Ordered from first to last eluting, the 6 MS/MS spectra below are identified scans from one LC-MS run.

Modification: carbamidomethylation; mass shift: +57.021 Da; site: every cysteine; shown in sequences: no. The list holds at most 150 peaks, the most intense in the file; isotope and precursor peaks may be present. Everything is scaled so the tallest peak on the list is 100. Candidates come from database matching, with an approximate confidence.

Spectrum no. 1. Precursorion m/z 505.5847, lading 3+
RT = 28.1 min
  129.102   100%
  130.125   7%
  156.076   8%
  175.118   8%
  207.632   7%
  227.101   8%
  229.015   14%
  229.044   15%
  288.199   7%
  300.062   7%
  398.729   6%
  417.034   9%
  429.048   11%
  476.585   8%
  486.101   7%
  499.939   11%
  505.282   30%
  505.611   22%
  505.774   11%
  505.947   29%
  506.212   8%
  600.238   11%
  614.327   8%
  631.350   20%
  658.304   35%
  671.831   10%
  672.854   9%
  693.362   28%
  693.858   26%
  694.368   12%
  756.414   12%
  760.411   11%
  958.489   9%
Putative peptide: KAVDEDPENQTLR
Confidence in the match: 0.90
Other contenders: none
Fragment matches:
  175.118 y1
  288.199 y2
  631.350 y5
  658.304 b6
  614.327 y5-NH3

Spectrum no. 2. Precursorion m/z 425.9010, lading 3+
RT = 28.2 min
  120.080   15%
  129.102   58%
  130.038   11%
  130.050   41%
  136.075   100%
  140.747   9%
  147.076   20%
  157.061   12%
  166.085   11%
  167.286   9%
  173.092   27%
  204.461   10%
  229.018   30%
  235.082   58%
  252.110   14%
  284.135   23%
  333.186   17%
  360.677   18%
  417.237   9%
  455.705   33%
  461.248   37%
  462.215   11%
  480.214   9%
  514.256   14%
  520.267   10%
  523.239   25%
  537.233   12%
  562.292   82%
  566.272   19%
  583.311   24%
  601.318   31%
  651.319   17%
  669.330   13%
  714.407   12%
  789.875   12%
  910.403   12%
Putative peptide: KLEETITQARS
Confidence in the match: 0.90
Other contenders: none
Fragment matches:
  333.186 y3
  461.248 y4
  562.292 y5
  601.318 b5
  714.407 b6
  583.311 b5-H2O

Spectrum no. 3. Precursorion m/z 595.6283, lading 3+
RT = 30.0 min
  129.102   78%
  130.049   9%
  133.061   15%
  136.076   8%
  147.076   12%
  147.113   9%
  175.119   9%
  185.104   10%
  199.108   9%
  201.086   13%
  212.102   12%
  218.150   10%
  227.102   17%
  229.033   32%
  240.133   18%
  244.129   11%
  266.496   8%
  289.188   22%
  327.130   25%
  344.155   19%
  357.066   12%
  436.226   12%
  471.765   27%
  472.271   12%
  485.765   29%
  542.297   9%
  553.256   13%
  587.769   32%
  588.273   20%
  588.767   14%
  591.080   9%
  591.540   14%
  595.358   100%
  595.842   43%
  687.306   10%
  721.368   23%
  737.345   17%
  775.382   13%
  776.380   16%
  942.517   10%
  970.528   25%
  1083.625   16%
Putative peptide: KQIRCNAVINEDPNN
Confidence in the match: 0.90
Other contenders: none
Fragment matches:
  133.061 y1
  344.155 y3
  436.226 b7++
  970.528 b8
  485.765 b8++
  1083.625 b9
  721.368 b12++
  327.130 y3-NH3
  240.133 b2-NH3

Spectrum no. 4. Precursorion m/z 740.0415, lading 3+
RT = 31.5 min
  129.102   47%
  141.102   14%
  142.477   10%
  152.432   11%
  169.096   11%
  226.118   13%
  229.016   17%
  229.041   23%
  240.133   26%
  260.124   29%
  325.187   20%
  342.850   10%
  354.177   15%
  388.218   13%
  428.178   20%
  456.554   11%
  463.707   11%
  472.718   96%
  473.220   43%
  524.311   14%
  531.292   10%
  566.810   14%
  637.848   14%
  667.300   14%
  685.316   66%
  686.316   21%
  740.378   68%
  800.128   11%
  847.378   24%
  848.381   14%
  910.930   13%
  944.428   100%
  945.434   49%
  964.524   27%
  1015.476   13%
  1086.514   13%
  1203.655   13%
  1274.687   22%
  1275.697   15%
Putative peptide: KAPVQPQQSPAAAPGGTDEKPSG
Confidence in the match: 0.90
Other contenders: none
Fragment matches:
  260.124 y3
  388.218 y4
  847.378 y9
  944.428 y10
  472.718 y10++
  1015.476 y11
  1086.514 y12
  524.311 b5
  964.524 b9
  531.292 b10++
  566.810 b11++
  1203.655 b12
  1274.687 b13
  637.848 b13++
  463.707 y10-H2O++
  141.102 internal-AP-CO
  169.096 internal-AP
  226.118 internal-QP
  240.133 internal-PAA
  325.187 internal-PVQ
  354.177 internal-QPQ
  428.178 internal-PGGTD
  473.220 y10++ iso1
  848.381 y9 iso1
  945.434 y10 iso1
  1275.697 b13 iso1

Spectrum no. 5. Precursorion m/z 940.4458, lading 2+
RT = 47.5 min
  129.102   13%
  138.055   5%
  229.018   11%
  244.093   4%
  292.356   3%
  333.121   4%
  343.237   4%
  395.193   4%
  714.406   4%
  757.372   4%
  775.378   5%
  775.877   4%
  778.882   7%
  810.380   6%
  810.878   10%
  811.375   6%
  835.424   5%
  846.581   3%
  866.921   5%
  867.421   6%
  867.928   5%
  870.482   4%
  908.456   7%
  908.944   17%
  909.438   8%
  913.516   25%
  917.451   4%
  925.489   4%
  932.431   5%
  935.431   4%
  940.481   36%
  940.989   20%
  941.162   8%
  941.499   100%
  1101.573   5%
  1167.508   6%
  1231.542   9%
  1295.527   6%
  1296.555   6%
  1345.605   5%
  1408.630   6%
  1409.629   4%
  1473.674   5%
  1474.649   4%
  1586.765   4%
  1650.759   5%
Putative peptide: KTLEIEACRGM[+15.9949]NEALE
Confidence in the match: 0.99
Other contenders: none
Fragment matches:
  935.431 y8
  1295.527 y11
  1408.630 y12
  1650.759 y14
  343.237 b3
  714.406 b6
  1101.573 b9
  810.380 b14++
  866.921 b15++
  1231.542 y11-CH4SO
  1473.674 y13-CH4SO
  908.456 prec-CH4SO++
  810.878 b14++ iso1
  811.375 b14++ iso2
  867.421 b15++ iso1
  867.928 b15++ iso2
  1409.629 y12 iso1

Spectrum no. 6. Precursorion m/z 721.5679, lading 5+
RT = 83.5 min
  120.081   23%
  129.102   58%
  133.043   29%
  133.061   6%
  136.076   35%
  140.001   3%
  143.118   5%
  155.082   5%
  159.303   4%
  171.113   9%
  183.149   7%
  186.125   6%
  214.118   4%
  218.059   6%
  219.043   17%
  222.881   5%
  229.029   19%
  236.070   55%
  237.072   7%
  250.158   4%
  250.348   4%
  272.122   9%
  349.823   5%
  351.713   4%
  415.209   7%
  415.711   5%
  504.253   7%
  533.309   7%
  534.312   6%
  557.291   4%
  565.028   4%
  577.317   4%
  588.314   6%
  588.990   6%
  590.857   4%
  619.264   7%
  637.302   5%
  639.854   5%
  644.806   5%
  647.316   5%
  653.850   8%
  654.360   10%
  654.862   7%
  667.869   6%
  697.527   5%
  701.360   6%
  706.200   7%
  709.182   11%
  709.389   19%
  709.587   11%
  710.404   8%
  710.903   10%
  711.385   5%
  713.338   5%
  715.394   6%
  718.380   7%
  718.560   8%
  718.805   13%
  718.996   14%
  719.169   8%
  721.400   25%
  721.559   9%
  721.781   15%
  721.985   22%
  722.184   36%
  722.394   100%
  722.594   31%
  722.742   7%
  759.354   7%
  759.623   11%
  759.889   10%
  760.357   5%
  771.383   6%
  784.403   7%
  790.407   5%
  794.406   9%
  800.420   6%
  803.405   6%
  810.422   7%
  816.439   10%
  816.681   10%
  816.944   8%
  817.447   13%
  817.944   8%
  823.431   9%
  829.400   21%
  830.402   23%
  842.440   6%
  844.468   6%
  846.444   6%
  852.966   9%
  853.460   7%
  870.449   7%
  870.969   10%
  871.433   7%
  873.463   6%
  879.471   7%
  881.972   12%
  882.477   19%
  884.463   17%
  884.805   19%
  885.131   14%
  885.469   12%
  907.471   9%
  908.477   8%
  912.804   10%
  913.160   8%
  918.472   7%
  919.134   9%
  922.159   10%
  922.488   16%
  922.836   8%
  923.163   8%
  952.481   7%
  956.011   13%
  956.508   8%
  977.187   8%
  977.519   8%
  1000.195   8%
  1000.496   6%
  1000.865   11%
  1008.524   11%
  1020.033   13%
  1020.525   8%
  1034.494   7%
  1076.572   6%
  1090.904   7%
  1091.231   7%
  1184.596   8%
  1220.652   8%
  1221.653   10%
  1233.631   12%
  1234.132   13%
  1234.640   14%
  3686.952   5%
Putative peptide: KLGIQTDDKGHIIVDEFQNTNVKGIYAVGDVCG
Confidence in the match: 0.90
Other contenders: none
Fragment matches:
  236.070 y2
  653.850 b12++
  710.404 b13++
  817.447 b15++
  881.972 b16++
  588.314 b16+++
  1076.572 b19++
  1233.631 b22++
  884.463 b24+++
  922.159 b25+++
  1000.195 b27+++
  218.059 y2-H2O
  1034.494 y19-H2O++
  873.463 b16-NH3++
  272.122 internal-VGD
  120.081 imm(F)
  133.043 imm(C(cam))
  136.076 imm(Y)
  237.072 y2 iso1
  710.903 b13++ iso1
  817.944 b15++ iso1
  882.477 b16++ iso1
  884.805 b24+++ iso1
  922.488 b25+++ iso1
  1234.132 b22++ iso1
  1234.640 b22++ iso2

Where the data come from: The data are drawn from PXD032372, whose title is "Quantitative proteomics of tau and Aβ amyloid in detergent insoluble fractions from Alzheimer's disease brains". The sample derives from Homo sapiens. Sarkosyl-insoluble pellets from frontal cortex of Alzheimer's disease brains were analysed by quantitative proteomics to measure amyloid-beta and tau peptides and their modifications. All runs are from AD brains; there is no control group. Recorded for this sample: material: frontal cortex; clinical group: Alzheimer's disease. Protease used: Lys-N. The peptide ions were fragmented by HCD; the mass spectrometer was Orbitrap Eclipse.